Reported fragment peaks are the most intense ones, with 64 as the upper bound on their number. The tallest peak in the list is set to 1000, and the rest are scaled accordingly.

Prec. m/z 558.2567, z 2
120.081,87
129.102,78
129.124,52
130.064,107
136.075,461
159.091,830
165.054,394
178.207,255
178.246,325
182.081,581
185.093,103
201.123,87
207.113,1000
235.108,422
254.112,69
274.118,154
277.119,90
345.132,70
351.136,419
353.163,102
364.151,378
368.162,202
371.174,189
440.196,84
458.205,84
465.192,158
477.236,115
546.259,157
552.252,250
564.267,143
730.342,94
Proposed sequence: SFELSPSWY - 0.99
Modified residues: none; Calculated monoisotopic mass: 1114.4971 Da; Explained intensity: 73%; Bond coverage: 6 of 8; Neutral mass: 1114.499 Da; Specificity: one end was not made by the enzyme; Order not fixed by the main ion series: S1-F2, P6-S7
Assignments:
mz,ion
207.113,a2
159.091,Imm-W
182.081,y1
136.075,Imm-Y
235.108,b2
364.151,b3
552.252,y4
368.162,y2
371.174,internal PSW
546.259,b5-H2O
274.118,internal SW
564.267,b5
477.236,b4
185.093,internal SP
353.163,internal PSW-H2O
730.342,b7-H2O
277.119,internal FE
201.123,internal LS
120.081,Imm-F
458.205,internal SPSW

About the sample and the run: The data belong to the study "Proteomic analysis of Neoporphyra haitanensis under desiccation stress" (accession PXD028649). Species of origin: Pyropia haitanensis. Sample details: material: thalli; treatment: hydrated (control). Proteins were proteolysed with trypsin. MS2 spectra: HCD, acquired on Orbitrap Fusion Lumos.